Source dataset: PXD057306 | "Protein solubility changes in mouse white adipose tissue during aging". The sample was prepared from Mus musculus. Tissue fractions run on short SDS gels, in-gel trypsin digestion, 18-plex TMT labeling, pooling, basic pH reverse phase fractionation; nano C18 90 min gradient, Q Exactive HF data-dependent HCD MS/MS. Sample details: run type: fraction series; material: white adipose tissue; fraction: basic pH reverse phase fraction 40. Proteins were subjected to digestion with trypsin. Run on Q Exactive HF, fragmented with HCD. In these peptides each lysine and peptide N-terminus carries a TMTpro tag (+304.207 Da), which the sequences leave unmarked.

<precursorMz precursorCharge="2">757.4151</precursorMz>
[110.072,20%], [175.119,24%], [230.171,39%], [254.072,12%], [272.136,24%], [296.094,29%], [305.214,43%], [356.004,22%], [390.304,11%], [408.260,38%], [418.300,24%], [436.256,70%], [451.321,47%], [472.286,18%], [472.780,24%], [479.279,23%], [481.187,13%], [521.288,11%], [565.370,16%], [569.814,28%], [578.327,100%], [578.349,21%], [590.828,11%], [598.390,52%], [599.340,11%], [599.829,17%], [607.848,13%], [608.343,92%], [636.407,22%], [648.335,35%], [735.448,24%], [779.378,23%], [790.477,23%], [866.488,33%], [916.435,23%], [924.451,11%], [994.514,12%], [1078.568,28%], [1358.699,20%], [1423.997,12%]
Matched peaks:
y1 +K: 451.321
y2 +F: 598.390
y3 +H: 735.448
y4 +M: 866.488
y6 +PD: 1078.568
b1 +M: 436.256
b3 +PD: 648.335
b4 +M: 779.378
b5 +H: 916.435
a1: 408.260
int PDMH: 481.187
immonium H: 110.072
tag ion: 305.214
Sequences that fit:
- MPDMHFK (99%)
Calculated mass: 1512.8078 Da
Bonds covered: 5 of 6
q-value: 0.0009
Protein: AHNAK nucleoprotein (Ahnak, E9Q616)
Precursor neutral mass: 1512.816 Da